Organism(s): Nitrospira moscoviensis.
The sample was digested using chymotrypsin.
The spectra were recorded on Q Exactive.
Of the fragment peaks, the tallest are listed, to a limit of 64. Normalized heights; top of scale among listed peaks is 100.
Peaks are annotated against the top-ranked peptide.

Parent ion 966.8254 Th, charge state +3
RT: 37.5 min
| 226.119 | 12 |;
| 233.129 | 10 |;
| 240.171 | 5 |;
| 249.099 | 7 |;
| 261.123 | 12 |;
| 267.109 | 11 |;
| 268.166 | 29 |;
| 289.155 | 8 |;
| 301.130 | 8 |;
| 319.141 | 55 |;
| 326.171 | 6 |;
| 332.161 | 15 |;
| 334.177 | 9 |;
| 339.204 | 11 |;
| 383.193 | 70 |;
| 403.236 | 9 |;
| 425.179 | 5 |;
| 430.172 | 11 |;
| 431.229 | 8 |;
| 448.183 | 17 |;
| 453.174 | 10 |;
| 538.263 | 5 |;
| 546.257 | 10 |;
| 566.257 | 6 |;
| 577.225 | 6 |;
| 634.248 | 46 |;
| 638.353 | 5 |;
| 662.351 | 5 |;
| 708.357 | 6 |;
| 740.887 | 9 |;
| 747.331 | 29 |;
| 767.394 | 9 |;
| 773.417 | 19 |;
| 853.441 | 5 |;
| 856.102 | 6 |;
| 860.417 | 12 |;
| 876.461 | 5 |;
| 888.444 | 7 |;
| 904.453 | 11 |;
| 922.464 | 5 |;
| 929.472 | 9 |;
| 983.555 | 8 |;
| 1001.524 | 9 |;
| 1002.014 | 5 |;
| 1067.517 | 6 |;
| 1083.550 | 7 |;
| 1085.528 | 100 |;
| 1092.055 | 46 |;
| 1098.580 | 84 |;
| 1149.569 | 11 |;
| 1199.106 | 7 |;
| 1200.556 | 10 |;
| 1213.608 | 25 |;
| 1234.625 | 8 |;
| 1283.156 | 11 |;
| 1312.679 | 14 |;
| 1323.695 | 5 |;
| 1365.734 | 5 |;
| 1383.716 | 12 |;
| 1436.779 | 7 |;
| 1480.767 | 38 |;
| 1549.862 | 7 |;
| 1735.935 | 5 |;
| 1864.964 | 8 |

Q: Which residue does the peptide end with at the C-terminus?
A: Tyrosine, i.e. Y.

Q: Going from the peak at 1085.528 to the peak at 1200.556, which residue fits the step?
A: The residue mass of aspartate (D) is 115.027, which matches the gap of 115.028.

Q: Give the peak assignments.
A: y9 at 1085.528, PAVD internal at 383.193, y2 at 319.141, y19(2+) at 1092.055, y5 at 634.248, PAV internal at 268.166, y6 at 747.331, y3 at 448.183, YPA internal at 332.161, YP internal at 261.123, PQ internal at 226.119, y7 at 860.417, y20(2+) at 1149.569, y3-H2O at 430.172, EH internal at 267.109, y23(2+) at 1283.156, PQI internal at 339.204, GEEH internal at 453.174, YP-CO internal at 233.129, y10 at 1200.556, y16(2+) at 929.472, b3 at 334.177, a4 at 403.236, y2-H2O at 301.130, y22(2+) at 1234.625, b4 at 431.229, y19-NH3(2+) at 1083.550, EH-H2O internal at 249.099, y21(2+) at 1199.106, y9-H2O at 1067.517, DPL internal at 326.171, y4 at 577.225, PQIIGE internal at 638.353

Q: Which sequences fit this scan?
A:
- GIYPAVDPLDSTSRILDPQIIGEEHY - 99%

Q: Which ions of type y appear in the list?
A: y2, y3, y4, y5, y6, y7, y9, y10, y16, y19, y20, y21, y22 and y23.

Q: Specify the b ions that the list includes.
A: b3 and b4.